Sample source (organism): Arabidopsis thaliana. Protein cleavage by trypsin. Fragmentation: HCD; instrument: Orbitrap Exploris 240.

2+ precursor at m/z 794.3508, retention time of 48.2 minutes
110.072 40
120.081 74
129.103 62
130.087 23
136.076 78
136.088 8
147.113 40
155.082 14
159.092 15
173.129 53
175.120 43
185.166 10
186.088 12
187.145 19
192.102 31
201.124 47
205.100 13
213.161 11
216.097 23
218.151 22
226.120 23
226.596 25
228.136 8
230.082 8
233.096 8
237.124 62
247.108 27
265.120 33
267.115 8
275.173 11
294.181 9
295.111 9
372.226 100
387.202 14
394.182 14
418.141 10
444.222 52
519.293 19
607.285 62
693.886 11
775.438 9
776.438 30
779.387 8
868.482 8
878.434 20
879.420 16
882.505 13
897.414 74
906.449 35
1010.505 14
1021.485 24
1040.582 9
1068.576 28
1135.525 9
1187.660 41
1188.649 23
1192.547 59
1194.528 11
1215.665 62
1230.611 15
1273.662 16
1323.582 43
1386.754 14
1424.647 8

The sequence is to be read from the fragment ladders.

The precursor sits at m/z 794.3508 with charge 2+, so the neutral mass is 1586.687 Da.

From the C-terminus, the y series, with water plus one proton (19.018) as its origin:
y1 175.120: +156.102 = R
y3 387.202: +212.082 = possibly D + P (order not shown)
y4 444.222: +57.020 = G
y5 607.285: +163.063 = Y
y7 906.449: +299.164 = possibly L/I + W (order not shown)
y8 1021.485: +115.036 = D
y9 1135.525: +114.040 = N
y10 1192.547: +57.022 = G
y11 1323.582: +131.035 = M
y12 1424.647: +101.065 = T
Between the last y ion and the whole peptide (MH+): 163.05 = Y

Combined: YTMGND(299.164 Da)YG(212.082 Da)R. These steps give only the mass of each gap.

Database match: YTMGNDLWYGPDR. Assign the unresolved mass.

LW weighs 299.163, for the gap of 299.164.
PD weighs 212.080, for the gap of 212.082.
Its calculated mass is 1586.682 Da, and the precursor gives 1586.687.

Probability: 99%
Interpreted peaks: 136.076 = imm. Y; 607.285 = y5; 237.124 = a2; 1192.547 = y10; 444.222 = y4; 1323.582 = y11; 175.120 = y1; 906.449 = y7; 265.120 = b2; 247.108 = b2-H2O; 1021.485 = y8; 159.092 = imm. W; 387.202 = y3; 418.141 = internal MGND; 1135.525 = y9; 1424.647 = y12